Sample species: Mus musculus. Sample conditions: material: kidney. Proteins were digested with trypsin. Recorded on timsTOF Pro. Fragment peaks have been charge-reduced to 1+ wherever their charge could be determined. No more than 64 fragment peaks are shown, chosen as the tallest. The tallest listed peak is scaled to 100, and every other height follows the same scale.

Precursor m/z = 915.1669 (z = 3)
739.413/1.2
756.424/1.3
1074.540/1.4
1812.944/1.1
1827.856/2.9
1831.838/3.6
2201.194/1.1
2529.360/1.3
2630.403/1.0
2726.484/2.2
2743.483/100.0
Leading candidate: LTK(hib)DGNVLLHEMQIQHPTASLIAK
Conf.: very low, 10%
Not ruled out: LTK(hib)DGNVLLHEMQIQHPTASIIAK - very low, 10%; LTKDGNVLLHEMQIQHPTASLIAK(hib) - very low, 10%
Observed mass: 2742.479 Da
Peak identities for the leading candidate: 2529.360: y22+; 2630.403: y23+; 2743.483: p+